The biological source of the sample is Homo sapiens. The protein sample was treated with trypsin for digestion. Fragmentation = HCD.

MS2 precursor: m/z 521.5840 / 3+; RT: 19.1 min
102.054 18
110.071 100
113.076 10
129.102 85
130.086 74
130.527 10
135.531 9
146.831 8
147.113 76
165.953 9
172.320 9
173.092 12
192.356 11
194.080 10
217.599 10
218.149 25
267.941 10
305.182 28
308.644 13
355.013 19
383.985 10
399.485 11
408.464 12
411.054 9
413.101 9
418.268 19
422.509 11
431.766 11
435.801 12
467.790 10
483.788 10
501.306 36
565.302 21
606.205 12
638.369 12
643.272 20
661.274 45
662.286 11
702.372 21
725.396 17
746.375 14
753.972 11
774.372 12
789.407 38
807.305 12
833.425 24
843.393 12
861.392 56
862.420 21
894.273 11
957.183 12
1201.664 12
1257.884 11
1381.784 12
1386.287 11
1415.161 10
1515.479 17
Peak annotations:
y1 +K	147.113
y2 +A	218.149
y3 +S	305.182
y4 +L	418.268
y5 +M(ox)	565.302
y6 +H	702.372
y7 +S	789.407
b5	661.274
b6 +L	774.372
b7 +S	861.392
y1-H2O	129.102
y1-NH3	130.086
y5-CH4SO	501.306
y7-CH4SO	725.396
b5-H2O	643.272
b7-H2O	843.393
a1	102.054
H immonium	110.071
Candidates, best first:
1. EC(cam)RQSLSHM(ox)LSAK - 99%
PTMs: carbamidomethylation on C2 and oxidation on M9 | Formula: C62H107N21O22S2 | Matched intensity: 61% | Backbone bonds with an ion: 8 of 12 | Protein match: Coatomer subunit beta (COPB1, P53618) | Location: 634-646 | Organism: Homo sapiens | Neutral mass: 1561.730 Da